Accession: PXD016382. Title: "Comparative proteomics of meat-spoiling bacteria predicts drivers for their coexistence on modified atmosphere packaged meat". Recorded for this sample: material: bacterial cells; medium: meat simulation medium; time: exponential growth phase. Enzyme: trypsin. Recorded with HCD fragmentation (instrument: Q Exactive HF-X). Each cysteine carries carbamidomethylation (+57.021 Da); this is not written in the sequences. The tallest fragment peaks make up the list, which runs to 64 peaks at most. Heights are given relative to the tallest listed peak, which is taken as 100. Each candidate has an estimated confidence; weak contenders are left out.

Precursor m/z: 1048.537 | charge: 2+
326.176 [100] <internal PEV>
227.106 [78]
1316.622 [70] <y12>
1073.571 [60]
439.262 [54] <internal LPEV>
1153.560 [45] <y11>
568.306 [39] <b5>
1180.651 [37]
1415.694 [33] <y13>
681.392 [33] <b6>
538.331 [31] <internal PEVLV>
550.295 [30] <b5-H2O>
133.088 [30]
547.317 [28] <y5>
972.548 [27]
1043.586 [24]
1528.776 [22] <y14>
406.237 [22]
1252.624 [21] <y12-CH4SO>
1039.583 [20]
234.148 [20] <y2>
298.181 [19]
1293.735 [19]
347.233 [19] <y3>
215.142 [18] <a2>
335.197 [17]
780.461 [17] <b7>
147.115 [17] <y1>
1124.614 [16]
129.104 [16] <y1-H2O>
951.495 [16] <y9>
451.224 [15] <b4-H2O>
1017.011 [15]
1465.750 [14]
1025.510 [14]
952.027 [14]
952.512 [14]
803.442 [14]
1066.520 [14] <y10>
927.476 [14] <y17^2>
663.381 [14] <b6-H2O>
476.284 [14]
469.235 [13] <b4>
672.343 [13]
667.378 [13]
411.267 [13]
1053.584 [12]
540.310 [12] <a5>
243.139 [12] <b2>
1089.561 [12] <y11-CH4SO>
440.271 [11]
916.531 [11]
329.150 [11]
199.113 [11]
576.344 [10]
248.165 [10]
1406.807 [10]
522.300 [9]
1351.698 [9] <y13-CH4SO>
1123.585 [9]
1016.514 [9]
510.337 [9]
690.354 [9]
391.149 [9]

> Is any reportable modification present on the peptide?
Yes, namely oxidation on M12.

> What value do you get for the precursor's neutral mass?
The value is 2095.059 Da, the product of (m/z − 1.00728) and 2.

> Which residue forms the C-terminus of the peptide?
K (lysine).

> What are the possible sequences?
ELPEVLVYSDGM[Oxidation]TVAELSK (prob. 99%)